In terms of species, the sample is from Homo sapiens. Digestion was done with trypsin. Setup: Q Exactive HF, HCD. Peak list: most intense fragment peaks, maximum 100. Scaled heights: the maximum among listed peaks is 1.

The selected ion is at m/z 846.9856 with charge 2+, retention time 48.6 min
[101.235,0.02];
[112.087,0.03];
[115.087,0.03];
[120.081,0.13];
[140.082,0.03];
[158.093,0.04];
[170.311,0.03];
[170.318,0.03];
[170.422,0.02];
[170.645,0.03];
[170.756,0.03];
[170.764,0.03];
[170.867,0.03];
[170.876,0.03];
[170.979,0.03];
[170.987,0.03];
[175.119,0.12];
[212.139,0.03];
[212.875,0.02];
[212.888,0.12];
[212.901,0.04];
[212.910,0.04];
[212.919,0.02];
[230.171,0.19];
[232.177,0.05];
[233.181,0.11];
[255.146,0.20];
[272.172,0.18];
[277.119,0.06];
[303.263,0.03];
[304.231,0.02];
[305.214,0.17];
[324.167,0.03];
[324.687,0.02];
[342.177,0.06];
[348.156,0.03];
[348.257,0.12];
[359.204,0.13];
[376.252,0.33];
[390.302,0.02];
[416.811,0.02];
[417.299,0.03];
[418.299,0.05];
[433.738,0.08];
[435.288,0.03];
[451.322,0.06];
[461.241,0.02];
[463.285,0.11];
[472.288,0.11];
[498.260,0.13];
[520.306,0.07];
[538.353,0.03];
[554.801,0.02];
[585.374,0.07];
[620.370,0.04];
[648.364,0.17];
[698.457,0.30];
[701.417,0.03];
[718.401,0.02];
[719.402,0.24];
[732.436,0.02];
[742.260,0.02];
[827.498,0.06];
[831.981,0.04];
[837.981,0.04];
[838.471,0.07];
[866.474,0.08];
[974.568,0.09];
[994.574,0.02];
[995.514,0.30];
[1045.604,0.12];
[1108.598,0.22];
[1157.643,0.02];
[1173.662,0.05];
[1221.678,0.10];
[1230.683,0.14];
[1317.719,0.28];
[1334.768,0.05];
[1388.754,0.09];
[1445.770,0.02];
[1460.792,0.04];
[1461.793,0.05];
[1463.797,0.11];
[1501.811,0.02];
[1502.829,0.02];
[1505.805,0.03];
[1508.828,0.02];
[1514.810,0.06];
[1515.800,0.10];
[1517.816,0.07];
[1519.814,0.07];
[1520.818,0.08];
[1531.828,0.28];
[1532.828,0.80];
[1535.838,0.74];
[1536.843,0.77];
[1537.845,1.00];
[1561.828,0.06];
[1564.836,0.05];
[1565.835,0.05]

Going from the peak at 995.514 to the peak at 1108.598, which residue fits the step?
They sit 113.084 apart, and that matches leucine or isoleucine (L/I) (residue mass 113.084).

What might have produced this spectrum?
(+304.21)-ASGQAFELILSPR (0.99)

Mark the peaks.
376.252	b(1)+
995.514	b(7)+
698.457	y(6)+
1317.719	y(12)+
719.402	b(5)+
1108.598	b(8)+
255.146	y(2)-NH3+
272.172	y(2)+
305.214	intact tag
648.364	b(4)+
1230.683	y(11)+
120.081	imm F
359.204	y(3)+
348.257	a(1)+
175.119	y(1)+
1045.604	y(9)+
463.285	b(2)+
472.288	y(4)+
1221.678	b(9)+
974.568	y(8)+
866.474	b(6)+
520.306	b(3)+
585.374	y(5)+
838.471	prec-NH3++
827.498	y(7)+
342.177	y(3)-NH3+
1334.768	b(10)+
1173.662	y(10)+
620.370	a(4)+
158.093	y(1)-NH3+
837.981	prec-H2O++
112.087	imm R-NH3
435.288	a(2)+
348.156	int AFE
461.241	int AFEL
1501.811	b(12)-NH3+

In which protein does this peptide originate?
Stathmin (STMN1, P16949), residues 15 to 27.

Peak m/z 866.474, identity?
Assignment for m/z 866.474: b(6)+, i.e. the first 6 residues (ASGQAF), charge 1+.